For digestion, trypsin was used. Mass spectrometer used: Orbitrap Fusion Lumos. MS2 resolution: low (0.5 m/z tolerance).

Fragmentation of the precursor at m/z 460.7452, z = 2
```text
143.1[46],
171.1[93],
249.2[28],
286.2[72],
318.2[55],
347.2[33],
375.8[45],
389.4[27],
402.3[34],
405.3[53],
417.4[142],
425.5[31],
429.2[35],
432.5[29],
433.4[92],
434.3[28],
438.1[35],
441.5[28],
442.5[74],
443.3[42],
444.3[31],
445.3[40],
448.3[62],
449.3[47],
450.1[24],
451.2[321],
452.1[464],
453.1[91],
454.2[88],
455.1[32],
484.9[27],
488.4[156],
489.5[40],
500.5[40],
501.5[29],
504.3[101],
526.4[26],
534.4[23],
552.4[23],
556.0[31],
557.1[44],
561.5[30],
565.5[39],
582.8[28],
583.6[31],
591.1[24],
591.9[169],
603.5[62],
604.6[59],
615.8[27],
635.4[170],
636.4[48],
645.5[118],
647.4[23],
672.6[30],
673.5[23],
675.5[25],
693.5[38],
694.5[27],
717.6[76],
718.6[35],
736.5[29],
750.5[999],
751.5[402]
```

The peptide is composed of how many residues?
It has 9 residues.

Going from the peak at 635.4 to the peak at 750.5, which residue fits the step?
The spacing comes out at 115.1. That corresponds to aspartate (D), residue mass 115.0.

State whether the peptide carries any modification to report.
No.

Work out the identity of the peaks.
417.4	y(4)
488.4	y(5) +A
635.4	y(6) +F
750.5	y(7) +D
171.1	b(2) +AV
286.2	b(3) +D
433.4	b(4) +F
504.3	b(5) +A
603.5	b(6) +V
143.1	a(2)
452.1	precursor-H2O(2+)
434.3	b(4) M+1
489.5	y(5) M+1
636.4	y(6) M+1
751.5	y(7) M+1

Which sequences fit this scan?
AVDFAVNGK
Match confidence: very high, 99%

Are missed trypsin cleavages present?
Zero.

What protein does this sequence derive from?
Eukaryotic translation initiation factor 3 subunit M (SELMODRAFT_416377, D8RZ34), residues 142 to 150; the same sequence is also encoded elsewhere (other genes: 1).